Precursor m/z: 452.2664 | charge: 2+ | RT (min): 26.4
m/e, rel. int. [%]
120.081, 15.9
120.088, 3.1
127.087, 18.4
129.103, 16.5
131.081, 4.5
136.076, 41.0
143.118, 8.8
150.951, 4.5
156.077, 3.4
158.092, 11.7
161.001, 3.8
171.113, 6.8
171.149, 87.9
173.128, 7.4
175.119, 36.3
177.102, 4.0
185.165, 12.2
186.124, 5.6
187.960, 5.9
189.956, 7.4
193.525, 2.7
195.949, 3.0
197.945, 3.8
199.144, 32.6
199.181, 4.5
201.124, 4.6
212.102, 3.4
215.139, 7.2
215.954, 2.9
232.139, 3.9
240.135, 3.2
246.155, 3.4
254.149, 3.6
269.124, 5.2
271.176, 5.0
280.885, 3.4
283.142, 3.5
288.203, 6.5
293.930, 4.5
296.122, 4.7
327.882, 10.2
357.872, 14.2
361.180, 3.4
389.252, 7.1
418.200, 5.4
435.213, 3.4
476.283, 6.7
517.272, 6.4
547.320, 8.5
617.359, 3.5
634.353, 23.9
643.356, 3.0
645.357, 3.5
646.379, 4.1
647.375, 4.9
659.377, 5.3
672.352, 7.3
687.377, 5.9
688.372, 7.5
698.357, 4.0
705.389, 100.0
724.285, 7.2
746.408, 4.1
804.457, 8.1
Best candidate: VVASASTLR
ID confidence: 0.99
Molecular formula: C38H70N12O13
Calculated mass: 902.5185 Da
Intensity explained: 54%
Bonds covered: 8 of 8
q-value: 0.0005
Species: Salpingoeca rosetta
Order taken from the database: none
Peak annotations: 175.119 [y1+], 288.203 [y2+], 389.252 [y3+], 476.283 [y4+], 547.320 [y5+], 634.353 [y6+], 705.389 [y7+], 804.457 [y8+], 199.144 [b2+], 158.092 [y1-NH3+], 271.176 [y2-NH3+], 687.377 [y7-H2O+], 171.149 [a2+], 143.118 [int. VA-CO], 171.113 [int. VA], 215.139 [int. TL]

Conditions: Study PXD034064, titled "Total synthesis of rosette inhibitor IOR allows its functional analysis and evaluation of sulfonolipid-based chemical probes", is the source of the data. The study examines the function and protein binding partners of the bacterial sulfonolipid IOR-1A, an inhibitor of rosette formation in the choanoflagellate Salpingoeca rosetta. Synthetic photoaffinity IOR probes were applied to live cells or lysates of S. rosetta and of the bacteria Algoriphagus machipongonensis and Echinicola pacifica. After UV crosslinking, probe-bound proteins were enriched and identified by chemical proteomics. The digesting enzyme was trypsin.